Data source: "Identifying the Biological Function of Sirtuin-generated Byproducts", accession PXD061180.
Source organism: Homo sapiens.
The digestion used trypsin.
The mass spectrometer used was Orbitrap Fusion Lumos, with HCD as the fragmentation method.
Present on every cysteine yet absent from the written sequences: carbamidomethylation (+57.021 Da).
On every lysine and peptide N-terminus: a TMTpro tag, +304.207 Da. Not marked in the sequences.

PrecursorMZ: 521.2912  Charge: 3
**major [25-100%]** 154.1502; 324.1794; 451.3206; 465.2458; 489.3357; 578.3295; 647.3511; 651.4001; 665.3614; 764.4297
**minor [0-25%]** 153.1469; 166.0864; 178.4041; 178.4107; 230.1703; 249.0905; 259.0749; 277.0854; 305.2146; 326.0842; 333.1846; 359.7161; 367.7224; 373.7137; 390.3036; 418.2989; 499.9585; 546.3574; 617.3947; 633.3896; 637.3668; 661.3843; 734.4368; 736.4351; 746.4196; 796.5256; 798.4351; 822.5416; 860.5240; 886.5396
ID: CLSVM[Oxidation]EAK
Match probability: 99%
PTMs: oxidation on M5
Precursor error: +1.1 ppm
Share of listed intensity explained: 59%
Protein: Alanine--tRNA ligase, cytoplasmic (AARS1, P49588)
Protein's organism: Homo sapiens
Neutral mass: 1560.852 Da
Residues the ladder does not order: E6-A7
Fragment matches:
451.32,y1+
651.40,y3+
798.44,y4+
465.25,b1+
578.33,b2+
665.36,b3+
764.43,b4+
633.39,y3-H2O+
734.44,y4-CH4SO+
647.35,b3-H2O+
746.42,b4-H2O+
637.37,a3+
736.44,a4+
499.96,parent-CH4SO+++
249.09,int. M[Oxidation]E-CO
259.07,int. M[Oxidation]E-H2O
277.09,int. M[Oxidation]E
305.21,whole tag